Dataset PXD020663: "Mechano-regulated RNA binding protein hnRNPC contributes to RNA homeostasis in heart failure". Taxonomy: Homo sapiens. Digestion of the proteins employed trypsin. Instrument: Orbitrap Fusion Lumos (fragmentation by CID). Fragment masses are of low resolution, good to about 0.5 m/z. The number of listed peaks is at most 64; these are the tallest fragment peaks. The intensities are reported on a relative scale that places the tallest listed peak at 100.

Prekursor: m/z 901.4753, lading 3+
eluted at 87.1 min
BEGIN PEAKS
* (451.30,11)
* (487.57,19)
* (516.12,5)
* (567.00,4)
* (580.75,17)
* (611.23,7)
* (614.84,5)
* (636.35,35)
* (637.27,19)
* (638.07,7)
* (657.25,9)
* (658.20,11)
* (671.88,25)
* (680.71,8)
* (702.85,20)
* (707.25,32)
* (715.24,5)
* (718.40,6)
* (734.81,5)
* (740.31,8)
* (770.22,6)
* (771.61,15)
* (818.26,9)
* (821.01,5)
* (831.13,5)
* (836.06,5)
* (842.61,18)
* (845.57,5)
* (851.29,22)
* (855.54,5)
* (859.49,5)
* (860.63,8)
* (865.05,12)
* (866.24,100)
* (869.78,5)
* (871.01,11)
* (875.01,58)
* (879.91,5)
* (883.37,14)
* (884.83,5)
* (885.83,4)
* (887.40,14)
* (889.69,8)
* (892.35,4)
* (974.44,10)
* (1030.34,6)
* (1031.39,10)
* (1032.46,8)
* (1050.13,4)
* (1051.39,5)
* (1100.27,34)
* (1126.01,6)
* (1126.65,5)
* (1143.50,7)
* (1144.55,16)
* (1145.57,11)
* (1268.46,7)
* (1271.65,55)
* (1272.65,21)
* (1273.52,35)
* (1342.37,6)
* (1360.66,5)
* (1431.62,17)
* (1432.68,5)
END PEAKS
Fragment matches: y1+ +K[TMTpro] = 451.30, y2+ +C[Carbamidomethyl] = 611.23, y3+ +E = 740.31, y4+ +F = 887.40, y8+ = 1271.65, y8++ = 636.35, y10++ +SA = 715.24, y11++ +L = 771.61, y13++ +GE = 865.05, b5+ = 818.26, b7+ +GV = 974.44, b8+ +G = 1031.39, b9++ +E = 580.75, b10+ +L = 1273.52, b11+ +S = 1360.66, b11++ = 680.71, b12+ +A = 1431.62, b19++ = 1126.65, b9-NH3+ = 1143.50, b12-H2O++ = 707.25, y9++ or b11-H2O++ = 671.88, b8+ isotope = 1032.46, y8+ isotope = 1272.65, b12+ isotope = 1432.68
ID: [TMTpro]-AANWAGVGELSAPSSLFEC[Carbamidomethyl]K[TMTpro] (confident)
Formula: C108[13C]14H190N26[15N]4O36S; Monoisotopic mass: 2701.4031 Da; Precursor mass error: +0.4 ppm; Matched intensity: 43%; Taxon: Homo sapiens